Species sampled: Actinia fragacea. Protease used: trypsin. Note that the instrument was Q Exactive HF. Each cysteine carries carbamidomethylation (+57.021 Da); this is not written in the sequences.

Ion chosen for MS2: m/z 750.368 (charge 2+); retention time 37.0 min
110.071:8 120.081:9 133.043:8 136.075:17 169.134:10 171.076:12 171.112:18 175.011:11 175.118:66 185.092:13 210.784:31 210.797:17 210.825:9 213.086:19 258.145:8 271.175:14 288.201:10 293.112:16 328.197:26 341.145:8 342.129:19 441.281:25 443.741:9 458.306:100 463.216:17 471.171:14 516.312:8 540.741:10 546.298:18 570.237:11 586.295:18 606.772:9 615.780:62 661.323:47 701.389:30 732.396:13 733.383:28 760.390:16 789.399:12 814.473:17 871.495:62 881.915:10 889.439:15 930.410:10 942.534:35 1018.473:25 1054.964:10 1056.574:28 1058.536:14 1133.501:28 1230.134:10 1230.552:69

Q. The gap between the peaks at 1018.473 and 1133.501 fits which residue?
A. The distance between the peaks is 115.028, which fits the residue mass of aspartate (D), 115.027.

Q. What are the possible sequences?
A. LGVPDEEVDGNVTR
Assignment confidence: near certain
Also possible: nothing close

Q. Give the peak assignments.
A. {"171.11": "b2", "175.12": "y1", "342.13": "PDE internal", "471.17": "PDEE internal", "546.30": "y5", "570.24": "PDEEV internal", "606.77": "y11-H2O^2+", "615.78": "y11^2+", "661.32": "y6", "760.39": "y7", "889.44": "y8", "1018.47": "y9", "1133.50": "y10", "1230.55": "y11"}

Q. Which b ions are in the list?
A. b2.

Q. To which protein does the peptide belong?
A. non-specific serine/threonine protein kinase (LOC116303209, A0A6P8INW3, Actinia tenebrosa), residues 1582 to 1595.

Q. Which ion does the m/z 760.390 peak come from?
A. m/z 760.390 is labelled y7, which refers to the last 7 residues (VDGNVTR), charge 1+.